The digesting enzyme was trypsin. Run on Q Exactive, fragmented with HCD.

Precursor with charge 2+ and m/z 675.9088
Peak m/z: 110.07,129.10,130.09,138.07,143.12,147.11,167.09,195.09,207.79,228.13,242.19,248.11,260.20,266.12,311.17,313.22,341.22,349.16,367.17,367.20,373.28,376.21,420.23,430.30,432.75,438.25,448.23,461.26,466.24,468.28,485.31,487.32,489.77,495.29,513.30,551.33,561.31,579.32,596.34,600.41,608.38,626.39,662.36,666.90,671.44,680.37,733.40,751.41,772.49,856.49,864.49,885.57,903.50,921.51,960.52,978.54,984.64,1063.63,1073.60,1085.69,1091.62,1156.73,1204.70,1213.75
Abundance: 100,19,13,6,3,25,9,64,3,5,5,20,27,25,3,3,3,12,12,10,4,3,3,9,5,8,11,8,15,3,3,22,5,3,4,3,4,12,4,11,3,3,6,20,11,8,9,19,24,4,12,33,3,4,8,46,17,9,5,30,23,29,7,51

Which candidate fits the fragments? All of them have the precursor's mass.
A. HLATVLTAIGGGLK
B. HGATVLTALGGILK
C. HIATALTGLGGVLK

B fits best. Matched fragment ions of the b and y series: 5 for A, 29 for B and 5 for C.

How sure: 99%
Peak annotations:
110.07	H immonium
129.10	y(1)-H2O
130.09	y(1)-NH3
147.11	y(1)
167.09	a(2)
195.09	b(2)
228.13	LGG internal
242.19	y(2)-H2O
248.11	b(3)-H2O
260.20	y(2)
266.12	b(3)
341.22	LGGI internal
349.16	b(4)-H2O
367.17	b(4)
367.20	b(8)-H2O 2+
373.28	y(3)
376.21	b(8) 2+
430.30	y(4)
432.75	b(9) 2+
438.25	a(5)
448.23	b(5)-H2O
461.26	b(10) 2+
466.24	b(5)
487.32	y(5)
489.77	b(11) 2+
551.33	a(6)
561.31	b(6)-H2O
579.32	b(6)
600.41	y(6)
662.36	b(7)-H2O
666.90	prec-H2O 2+
671.44	y(7)
680.37	b(7)
733.40	b(8)-H2O
751.41	b(8)
772.49	y(8)
864.49	b(9)
885.57	y(9)
903.50	b(10)-H2O
921.51	b(10)
960.52	b(11)-H2O
978.54	b(11)
984.64	y(10)
1063.63	a(12)
1073.60	b(12)-H2O
1085.69	y(11)
1091.62	b(12)
1156.73	y(12)
1204.70	b(13)
1213.75	y(13)